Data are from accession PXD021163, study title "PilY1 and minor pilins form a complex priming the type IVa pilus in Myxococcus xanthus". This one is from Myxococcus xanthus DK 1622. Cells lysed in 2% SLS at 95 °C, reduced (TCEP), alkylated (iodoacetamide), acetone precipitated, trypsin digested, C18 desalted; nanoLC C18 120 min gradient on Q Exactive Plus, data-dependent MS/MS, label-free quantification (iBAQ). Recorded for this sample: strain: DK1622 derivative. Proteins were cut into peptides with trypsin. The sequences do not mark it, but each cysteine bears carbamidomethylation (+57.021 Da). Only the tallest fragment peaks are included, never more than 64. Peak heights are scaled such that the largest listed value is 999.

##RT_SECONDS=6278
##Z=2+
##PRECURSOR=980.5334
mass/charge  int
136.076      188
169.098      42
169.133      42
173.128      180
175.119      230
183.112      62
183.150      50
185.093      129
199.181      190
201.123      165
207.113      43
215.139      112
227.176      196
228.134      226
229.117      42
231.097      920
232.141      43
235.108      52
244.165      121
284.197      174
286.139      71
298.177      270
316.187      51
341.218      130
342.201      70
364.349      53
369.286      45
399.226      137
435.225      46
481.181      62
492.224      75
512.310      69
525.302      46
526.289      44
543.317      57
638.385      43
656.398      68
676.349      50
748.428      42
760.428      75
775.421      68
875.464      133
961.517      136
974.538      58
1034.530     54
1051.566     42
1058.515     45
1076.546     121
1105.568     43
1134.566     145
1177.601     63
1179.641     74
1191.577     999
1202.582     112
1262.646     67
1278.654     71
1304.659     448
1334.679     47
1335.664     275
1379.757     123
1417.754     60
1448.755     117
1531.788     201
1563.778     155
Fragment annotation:
  175.119 y1
  760.428 y8
  875.464 y9
  974.538 y10
  1134.566 y11
  1191.577 y12
  1304.659 y13
  1417.754 y14
  1531.788 y15
  316.187 b3
  543.317 b5
  656.398 b6
  185.093 b2-H2O
  298.177 b3-H2O
  525.302 b5-H2O
  526.289 b5-NH3
  638.385 b6-H2O
  284.197 internal LIG
  341.218 internal LLN
Peptide call: TTLLNLIGCVDTATGGVVR (99%)
Modifications: only the fixed ones; Elemental formula: C83H146N24O28S; Monoisotopic mass: 1959.0459 Da; Error: +3.2 ppm; Explained intensity: 40%; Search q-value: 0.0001; Organism: Myxococcus xanthus; Neutral mass: 1959.052 Da